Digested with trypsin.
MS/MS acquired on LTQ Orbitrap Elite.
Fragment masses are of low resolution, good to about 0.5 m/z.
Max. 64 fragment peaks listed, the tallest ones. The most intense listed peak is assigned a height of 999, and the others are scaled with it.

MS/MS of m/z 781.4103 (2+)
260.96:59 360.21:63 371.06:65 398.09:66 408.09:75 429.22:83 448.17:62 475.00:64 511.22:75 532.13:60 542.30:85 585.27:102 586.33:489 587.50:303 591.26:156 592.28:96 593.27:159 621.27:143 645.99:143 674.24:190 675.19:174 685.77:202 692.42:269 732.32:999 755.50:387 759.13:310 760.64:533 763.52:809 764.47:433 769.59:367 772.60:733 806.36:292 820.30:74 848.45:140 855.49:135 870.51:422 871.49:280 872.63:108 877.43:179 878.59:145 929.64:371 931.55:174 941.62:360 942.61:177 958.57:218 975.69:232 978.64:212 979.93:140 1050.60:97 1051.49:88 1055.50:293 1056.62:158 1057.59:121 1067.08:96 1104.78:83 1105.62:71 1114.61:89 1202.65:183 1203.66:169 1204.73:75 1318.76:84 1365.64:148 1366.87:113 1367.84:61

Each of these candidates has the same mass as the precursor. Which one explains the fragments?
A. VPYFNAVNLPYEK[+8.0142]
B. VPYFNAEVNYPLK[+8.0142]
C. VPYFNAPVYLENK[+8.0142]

Best fit: C
Totals of matched b and y ions: 9 for A, 10 for B and 13 for C.

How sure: very strong, 99%
Fragment ions: b3 = 360.21 | y3 = 398.09 | y4 = 511.22 | a5 = 593.27 | b5 = 621.27 | y5 or b6-H2O = 674.24 | b6 = 692.42 | y12^2 = 732.32 | prec-H2O^2 = 772.60 | y7 = 870.51 | y8 = 941.62 | y8 M+1 = 942.61 | y9 = 1055.50 | y9 M+1 = 1056.62 | y10 = 1202.65 | y10 M+1 = 1203.66 | y11 = 1365.64